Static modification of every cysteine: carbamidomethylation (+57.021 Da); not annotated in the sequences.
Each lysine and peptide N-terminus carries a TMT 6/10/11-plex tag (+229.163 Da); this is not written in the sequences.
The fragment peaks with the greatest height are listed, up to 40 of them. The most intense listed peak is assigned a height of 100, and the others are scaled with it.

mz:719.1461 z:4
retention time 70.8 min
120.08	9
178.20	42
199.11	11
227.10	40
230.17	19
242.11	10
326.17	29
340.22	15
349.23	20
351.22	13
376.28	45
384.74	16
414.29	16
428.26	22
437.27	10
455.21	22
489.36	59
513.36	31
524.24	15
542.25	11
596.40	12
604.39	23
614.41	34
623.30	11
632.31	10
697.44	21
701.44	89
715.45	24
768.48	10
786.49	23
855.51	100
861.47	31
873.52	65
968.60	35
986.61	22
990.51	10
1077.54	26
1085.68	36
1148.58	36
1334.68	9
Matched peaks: 199.11 internal-PE-CO, 227.10 internal-PE, 230.17 cleaved tag, 326.17 internal-VPE, 351.22 y4++, 376.28 y1+, 414.29 b2+, 455.21 internal-PEVE, 489.36 y2+, 513.36 b3+, 542.25 internal-PEVES, 596.40 b4-H2O+, 604.39 y3+, 614.41 b4+, 697.44 b5-H2O+, 701.44 y4+, 715.45 b5+, 768.48 b6-H2O+, 786.49 b6+, 855.51 b7-H2O+, 861.47 y5+, 873.52 b7+, 968.60 b8-H2O+, 986.61 b8+, 990.51 y6+, 1077.54 y7+, 1085.68 b9+, 1148.58 y8+, 1334.68 y10+
Best candidate: AIVTTASLVPEVESVASECPDLK
Conf.: confident
Modifications: only the fixed ones
Theoretical neutral mass: 2872.5509 Da
Precursor mass error: +1.5 ppm
Source protein: Acyl-coenzyme A synthetase ACSM1, mitochondrial (Acsm1, Q91VA0)
Position in protein: 157-179

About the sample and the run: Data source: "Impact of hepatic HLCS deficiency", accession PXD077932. The sample was sourced from Mus musculus. Sample conditions: run type: fraction series; material: liver; genotype: Hlcs floxed; time: 24 h fasted; tmt mix: eGFP-injected control and iCre-injected Hlcs liver knockout; fraction: 5. Cleavage enzyme: trypsin. Spectra were recorded on Orbitrap Fusion Lumos using HCD fragmentation.